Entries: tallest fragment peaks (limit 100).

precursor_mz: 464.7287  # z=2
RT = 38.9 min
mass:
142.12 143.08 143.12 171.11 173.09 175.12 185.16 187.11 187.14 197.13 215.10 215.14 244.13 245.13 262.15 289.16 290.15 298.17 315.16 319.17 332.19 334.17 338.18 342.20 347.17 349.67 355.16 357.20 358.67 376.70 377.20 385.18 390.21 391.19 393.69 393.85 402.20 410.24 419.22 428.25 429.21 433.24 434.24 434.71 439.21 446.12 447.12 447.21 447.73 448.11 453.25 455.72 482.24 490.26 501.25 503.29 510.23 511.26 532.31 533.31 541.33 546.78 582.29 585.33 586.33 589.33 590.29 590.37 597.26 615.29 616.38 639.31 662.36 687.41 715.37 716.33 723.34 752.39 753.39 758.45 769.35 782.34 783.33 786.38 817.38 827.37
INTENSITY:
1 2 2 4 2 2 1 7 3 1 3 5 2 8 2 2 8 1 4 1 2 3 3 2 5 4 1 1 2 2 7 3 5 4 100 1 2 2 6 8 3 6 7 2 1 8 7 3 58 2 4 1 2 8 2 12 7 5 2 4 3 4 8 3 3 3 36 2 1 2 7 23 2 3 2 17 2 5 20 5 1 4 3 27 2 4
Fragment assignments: 143.08 (b2); 290.15 (b3); 315.16 (y3-NH3); 319.17 (a4); 332.19 (y3); 347.17 (b4); 385.18 (y7-NH3++); 393.69 (y7++); 402.20 (y4-NH3); 419.22 (y4); 429.21 (y8++); 455.72 (precursor-H2O++); 482.24 (a5); 510.23 (b5); 582.29 (y5); 597.26 (b6); 639.31 (y6); 769.35 (y7-NH3); 782.34 (b8); 786.38 (y7)
Match: AAFGYSGQK
Reliability: 99%
PTMs: none
Formula: C42H61N11O13
Theoretical neutral mass: 927.4450 Da
Matched intensity: 38%
Backbone bonds with an ion: 7 of 8

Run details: Protein digestion was performed with trypsin. Fragmentation was carried out by CID, with LTQ Orbitrap Velos as the instrument.